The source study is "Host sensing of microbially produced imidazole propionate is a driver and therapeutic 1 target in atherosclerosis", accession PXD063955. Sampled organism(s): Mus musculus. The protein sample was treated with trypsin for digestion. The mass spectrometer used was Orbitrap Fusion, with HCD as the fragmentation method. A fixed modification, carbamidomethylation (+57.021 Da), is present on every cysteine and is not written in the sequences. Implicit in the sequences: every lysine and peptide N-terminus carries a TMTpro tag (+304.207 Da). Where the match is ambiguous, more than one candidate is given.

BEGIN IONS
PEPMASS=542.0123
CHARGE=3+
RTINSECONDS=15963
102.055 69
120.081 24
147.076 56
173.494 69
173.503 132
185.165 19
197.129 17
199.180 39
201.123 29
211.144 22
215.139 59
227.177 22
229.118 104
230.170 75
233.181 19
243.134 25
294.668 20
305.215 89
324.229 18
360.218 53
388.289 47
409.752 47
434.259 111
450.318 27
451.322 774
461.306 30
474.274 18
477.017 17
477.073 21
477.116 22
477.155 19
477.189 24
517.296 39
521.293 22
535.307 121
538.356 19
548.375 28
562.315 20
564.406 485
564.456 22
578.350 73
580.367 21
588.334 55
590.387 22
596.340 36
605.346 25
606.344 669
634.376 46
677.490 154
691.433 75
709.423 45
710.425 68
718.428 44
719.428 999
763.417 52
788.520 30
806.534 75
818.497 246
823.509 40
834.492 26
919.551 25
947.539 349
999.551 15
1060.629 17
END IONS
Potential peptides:
#1 Q(deam)TALVELLK - 99%
PTMs: deamidation on Q1
Monoisotopic mass: 1623.0104 Da
Explained intensity: 78%
Cleavages seen: 8 of 8
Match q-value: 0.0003
Protein match: Albumin (ALB, P02769)
Location: 549-557
Protein's organism: Bos taurus
Explained peaks:
451.322: y_1+
564.406: y_2+
677.490: y_3+
806.534: y_4+
434.259: b_1+
535.307: b_2+
606.344: b_3+
719.428: b_4+
818.497: b_5+
947.539: b_6+
1060.629: b_7+
788.520: y_4-H2O+
517.296: b_2-H2O+
588.334: b_3-H2O+
578.350: a_3+
691.433: a_4+
919.551: a_6+
199.180: int. LL-CO
201.123: int. VE-CO
215.139: int. EL-CO
227.177: int. LL
229.118: int. VE
243.134: int. EL
102.055: imm(E)
305.215: cleaved tag